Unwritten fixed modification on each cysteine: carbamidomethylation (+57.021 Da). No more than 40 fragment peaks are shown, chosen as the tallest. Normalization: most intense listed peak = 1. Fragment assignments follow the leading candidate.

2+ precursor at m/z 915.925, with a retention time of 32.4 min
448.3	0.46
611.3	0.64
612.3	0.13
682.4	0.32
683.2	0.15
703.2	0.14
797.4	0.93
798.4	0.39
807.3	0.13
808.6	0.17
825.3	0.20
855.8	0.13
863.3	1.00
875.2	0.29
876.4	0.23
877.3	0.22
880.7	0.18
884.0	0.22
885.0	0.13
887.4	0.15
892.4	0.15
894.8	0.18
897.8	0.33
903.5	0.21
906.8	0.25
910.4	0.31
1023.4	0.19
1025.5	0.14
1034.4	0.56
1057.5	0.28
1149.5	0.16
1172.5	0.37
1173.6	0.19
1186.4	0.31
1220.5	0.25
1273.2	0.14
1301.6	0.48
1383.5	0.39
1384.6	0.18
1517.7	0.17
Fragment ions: 448.3 (y4), 611.3 (y5), 682.4 (y6), 797.4 (y7), 910.4 (y8), 1057.5 (y9), 1172.5 (y10), 1301.6 (y11), 1517.7 (y13), 1034.4 (b9), 1149.5 (b10), 1220.5 (b11), 1383.5 (b12), 892.4 (y8-H2O), 906.8 (precursor-H2O++), 612.3 (y5 isotope), 683.2 (y6 isotope), 798.4 (y7 isotope), 1173.6 (y10 isotope), 1384.6 (b12 isotope)
Peptide call: IAESEEDFIDAYTTAR - firm, 99%
Mods: none; Formula: C79H119N19O31; Explained intensity: 59%; Bond coverage: 9 of 15; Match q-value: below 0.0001; Precursor neutral mass: 1829.835 Da; Order not shown by the fragments: I1-E3, S4-E5, T13-R16

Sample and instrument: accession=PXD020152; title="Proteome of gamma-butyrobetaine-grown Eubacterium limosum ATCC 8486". The sample under study is from Eubacterium limosum. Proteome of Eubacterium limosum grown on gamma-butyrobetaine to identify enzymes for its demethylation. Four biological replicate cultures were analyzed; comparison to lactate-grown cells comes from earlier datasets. Recorded for this sample: strain: ATCC 8486; genome: CP019962.1; material: cells; treatment: gamma-butyrobetaine as growth substrate; dose: 50 mM; medium: defined anaerobic low salt medium. For digestion, trypsin was used. Spectrometer: Orbitrap Fusion. Fragment m/z values are accurate only to about 0.5.